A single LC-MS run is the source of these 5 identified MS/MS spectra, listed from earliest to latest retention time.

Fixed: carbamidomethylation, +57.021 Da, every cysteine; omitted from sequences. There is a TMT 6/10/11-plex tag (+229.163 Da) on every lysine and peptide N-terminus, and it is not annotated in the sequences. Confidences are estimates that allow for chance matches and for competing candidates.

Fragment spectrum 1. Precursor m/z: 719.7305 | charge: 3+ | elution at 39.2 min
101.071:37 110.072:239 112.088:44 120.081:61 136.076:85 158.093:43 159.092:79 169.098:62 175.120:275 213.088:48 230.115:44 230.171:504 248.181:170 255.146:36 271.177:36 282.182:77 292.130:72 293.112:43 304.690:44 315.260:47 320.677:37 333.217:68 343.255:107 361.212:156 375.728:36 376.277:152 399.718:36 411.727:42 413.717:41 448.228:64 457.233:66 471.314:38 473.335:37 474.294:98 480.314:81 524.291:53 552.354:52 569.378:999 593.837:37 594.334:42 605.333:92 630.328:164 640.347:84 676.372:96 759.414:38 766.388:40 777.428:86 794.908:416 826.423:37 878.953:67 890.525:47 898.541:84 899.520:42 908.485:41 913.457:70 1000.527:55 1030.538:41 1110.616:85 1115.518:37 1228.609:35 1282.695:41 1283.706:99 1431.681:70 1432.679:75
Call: MIMATNRPDTLDPALLR - very strong
Assignments: 112.088 [R-NH3 immonium], 158.093 [y1-NH3], 169.098 [int. PA], 175.120 [y1], 213.088 [int. PD], 230.171 [cleaved tag], 271.177 [y2-NH3], 282.182 [int. PAL], 333.217 [a1], 361.212 [b1], 474.294 [b2], 524.291 [b7^2+], 552.354 [y5-NH3], 569.378 [y5], 605.333 [b3], 630.328 [b9^2+], 676.372 [b4], 759.414 [b5-H2O], 777.428 [b5], 794.908 [b12^2+], 878.953 [b14^2+], 898.541 [y8], 1030.538 [b7-NH3], 1110.616 [y10]

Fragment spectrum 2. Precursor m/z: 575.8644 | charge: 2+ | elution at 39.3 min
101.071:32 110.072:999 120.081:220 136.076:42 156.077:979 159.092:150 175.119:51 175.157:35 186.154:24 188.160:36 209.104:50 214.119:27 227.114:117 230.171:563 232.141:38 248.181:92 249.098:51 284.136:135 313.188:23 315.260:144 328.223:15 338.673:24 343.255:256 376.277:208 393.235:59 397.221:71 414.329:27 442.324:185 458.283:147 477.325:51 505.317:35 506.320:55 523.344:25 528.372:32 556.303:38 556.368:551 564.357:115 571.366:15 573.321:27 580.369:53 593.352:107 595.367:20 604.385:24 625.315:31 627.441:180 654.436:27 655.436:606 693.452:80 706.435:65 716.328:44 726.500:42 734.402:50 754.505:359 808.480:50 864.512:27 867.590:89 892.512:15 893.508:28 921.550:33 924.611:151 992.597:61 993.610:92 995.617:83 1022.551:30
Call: AVRVVLGAH - strong
Assignments: 110.072 [H immonium], 156.077 [y1], 227.114 [y2], 284.136 [y3], 328.223 [b4^2+], 397.221 [y4], 528.372 [a3], 556.368 [b3], 595.367 [y6], 627.441 [a4], 655.436 [b4], 754.505 [b5], 867.590 [b6], 924.611 [b7]

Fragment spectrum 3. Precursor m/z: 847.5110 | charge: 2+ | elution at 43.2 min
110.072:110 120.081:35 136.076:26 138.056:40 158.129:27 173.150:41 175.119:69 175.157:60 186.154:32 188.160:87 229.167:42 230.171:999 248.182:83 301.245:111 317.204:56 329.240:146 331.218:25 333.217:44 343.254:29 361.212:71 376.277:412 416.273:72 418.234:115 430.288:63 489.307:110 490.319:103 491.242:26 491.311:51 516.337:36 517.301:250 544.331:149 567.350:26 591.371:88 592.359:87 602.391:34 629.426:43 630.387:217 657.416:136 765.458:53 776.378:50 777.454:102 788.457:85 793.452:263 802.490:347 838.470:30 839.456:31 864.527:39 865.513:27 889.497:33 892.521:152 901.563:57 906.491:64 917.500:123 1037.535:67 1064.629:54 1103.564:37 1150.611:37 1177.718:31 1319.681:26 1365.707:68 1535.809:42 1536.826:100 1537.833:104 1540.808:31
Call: MGVIYVPLTDK - strong
Assignments: 136.076 [Y immonium], 230.171 [cleaved tag], 333.217 [a1], 361.212 [b1], 376.277 [y1], 418.234 [b2], 489.307 [a3], 517.301 [b3], 592.359 [y3], 602.391 [a4], 630.387 [b4], 765.458 [a5], 793.452 [b5], 802.490 [y5], 864.527 [a6], 892.521 [b6], 901.563 [y6], 1064.629 [y7], 1177.718 [y8]

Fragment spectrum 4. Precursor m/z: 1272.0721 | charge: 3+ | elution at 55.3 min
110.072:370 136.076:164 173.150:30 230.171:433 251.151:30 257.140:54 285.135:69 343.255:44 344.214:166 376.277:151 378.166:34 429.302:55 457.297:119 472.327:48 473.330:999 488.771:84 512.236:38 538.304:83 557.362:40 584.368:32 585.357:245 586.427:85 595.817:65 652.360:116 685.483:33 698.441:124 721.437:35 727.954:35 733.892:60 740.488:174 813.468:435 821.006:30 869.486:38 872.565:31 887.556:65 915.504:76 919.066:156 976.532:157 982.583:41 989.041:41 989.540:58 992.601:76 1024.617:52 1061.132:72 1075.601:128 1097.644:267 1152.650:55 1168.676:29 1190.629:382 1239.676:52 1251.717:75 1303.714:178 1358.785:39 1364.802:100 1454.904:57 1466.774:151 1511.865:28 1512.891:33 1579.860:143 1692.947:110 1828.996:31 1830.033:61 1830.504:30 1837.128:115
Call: NLQLDYVDLYLIHFPVSVKPGEEVIPK picked at isotope +1 - very strong
Assignments: 110.072 [H immonium], 136.076 [Y immonium], 230.171 [cleaved tag], 251.151 [int. IH], 257.140 [int. HF-CO], 285.135 [int. HF], 344.214 [b1], 376.277 [y1], 378.166 [int. DYV], 429.302 [a2], 457.297 [b2], 473.330 [y2], 512.236 [int. PGEEV], 557.362 [a3], 585.357 [b3], 685.483 [y4], 698.441 [b4], 727.954 [y9^2+], 740.488 [int. PVSVK], 813.468 [b5], 821.006 [y11^2+], 915.504 [b13^2+], 919.066 [y13^2+], 976.532 [b6], 982.583 [y7-H2O], 989.041 [b14^2+], 989.540 [b14^2+ isotope], 992.601 [y14^2+], 1061.132 [y15^2+], 1075.601 [b7], 1097.644 [y8], 1190.629 [b8], 1303.714 [b9], 1358.785 [b19^2+], 1454.904 [y9], 1466.774 [b10], 1579.860 [b11], 1692.947 [b12], 1837.128 [y13]

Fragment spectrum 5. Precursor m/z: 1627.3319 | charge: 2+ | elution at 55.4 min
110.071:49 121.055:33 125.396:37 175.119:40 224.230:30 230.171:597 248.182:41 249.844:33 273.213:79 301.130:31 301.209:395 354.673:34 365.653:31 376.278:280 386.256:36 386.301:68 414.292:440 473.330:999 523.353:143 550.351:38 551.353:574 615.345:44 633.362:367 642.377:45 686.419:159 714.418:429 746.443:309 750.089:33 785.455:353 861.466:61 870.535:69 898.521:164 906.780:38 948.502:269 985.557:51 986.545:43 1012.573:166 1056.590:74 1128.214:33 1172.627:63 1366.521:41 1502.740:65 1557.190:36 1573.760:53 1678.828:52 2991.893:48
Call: AIHYALNCCGLAGGVEQFISDICPK picked at isotope +2 - very strong
Assignments: 110.071 [H immonium], 230.171 [cleaved tag], 273.213 [a1], 301.130 [int. HY], 301.209 [b1], 376.278 [y1], 386.301 [a2], 414.292 [b2], 473.330 [y2], 523.353 [a3], 551.353 [b3], 615.345 [y3-H2O], 633.362 [y3], 686.419 [a4], 714.418 [b4], 746.443 [y4], 785.455 [b5], 861.466 [y5], 898.521 [b6], 948.502 [y6], 1012.573 [b7], 1172.627 [b8], 1502.740 [b11], 1573.760 [b12]

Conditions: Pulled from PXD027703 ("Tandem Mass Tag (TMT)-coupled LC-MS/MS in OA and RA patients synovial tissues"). The sample originates from Homo sapiens. Sample details: run type: fraction series; material: synovial tissue; mixed groups: rheumatoid arthritis pools and osteoarthritis pools; extract: high pH reversed-phase peptide fraction. Protease for the digest: trypsin. MS2 spectra: HCD, acquired on Q Exactive.